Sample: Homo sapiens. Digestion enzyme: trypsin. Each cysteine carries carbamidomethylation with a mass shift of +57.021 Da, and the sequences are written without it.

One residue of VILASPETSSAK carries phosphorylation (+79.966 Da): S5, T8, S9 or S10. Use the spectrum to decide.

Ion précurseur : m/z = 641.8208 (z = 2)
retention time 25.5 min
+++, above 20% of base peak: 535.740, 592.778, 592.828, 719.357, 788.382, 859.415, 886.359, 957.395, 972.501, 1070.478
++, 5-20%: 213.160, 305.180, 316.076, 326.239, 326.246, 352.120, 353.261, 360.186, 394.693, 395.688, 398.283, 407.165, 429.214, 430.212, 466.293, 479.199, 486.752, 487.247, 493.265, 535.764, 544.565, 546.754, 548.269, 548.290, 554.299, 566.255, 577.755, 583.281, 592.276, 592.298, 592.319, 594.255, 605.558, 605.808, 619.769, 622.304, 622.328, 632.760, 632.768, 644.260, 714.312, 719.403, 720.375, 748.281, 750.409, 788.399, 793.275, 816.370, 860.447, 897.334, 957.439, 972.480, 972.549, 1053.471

It is on S5, making the peptide VILAS[Phospho]PETSSAK. Judged by y7^2+ at 360.186, y6 at 622.304 and y7 at 719.357, the fit is to S5 and not to T8. Localization to S5 is in line with y7^2+ at 360.186, y6 at 622.304 and y7 at 719.357; localization to S9 is not. Take y7^2+ at 360.186, y6 at 622.304 and y7 at 719.357: this evidence fits S5 and not S10.

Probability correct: 99%
Explained peaks:
305.18  y3
493.27  y5
622.30  y6
719.36  y7
360.19  y7^2+
886.36  y8
957.40  y9
479.20  y9^2+
1070.48  y10
535.74  y10^2+
592.28  y11^2+
213.16  b2
326.25  b3
788.38  y8-98
394.69  y8-98^2+
859.42  y9-98
430.21  y9-98^2+
972.50  y10-98
1053.47  y10-17
486.75  y10-98^2+
583.28  y11-18^2+
592.83  parent-98^2+